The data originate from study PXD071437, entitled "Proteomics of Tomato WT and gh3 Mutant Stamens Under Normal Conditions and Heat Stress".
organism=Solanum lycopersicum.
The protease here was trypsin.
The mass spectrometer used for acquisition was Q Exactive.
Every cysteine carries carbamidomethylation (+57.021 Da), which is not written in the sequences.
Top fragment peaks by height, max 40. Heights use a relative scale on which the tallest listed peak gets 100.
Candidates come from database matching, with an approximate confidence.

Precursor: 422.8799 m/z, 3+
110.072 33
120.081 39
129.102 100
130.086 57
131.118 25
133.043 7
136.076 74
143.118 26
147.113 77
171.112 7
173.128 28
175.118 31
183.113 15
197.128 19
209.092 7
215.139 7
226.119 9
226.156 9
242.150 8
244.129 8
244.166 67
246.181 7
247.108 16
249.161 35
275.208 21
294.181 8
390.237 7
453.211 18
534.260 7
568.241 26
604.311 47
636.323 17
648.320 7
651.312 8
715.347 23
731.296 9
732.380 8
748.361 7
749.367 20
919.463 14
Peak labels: 147.11 y(1) +K, 275.21 y(2) +K, 390.24 y(3) +D, 648.32 y(5) +EE, 749.37 y(6) +T, 919.46 y(8) +GL, 748.36 b(7), 129.10 y(1)-H2O, 130.09 y(1)-NH3
Likeliest peptide: M[Oxidation]SLGLTEEDKK - 99%
PTMs: oxidation on M1
Chemical formula: C52H91N13O21S
Precursor mass error: +0.4 ppm
Intensity explained: 32%
Bond coverage: 7 of 10
From protein: Mitochondrial ATP synthase 6 kDa subunit (A0A3Q7INB0)
Residues: 35-45
Precursor neutral mass: 1265.618 Da
Order taken from the database: M1-L3, G4-L5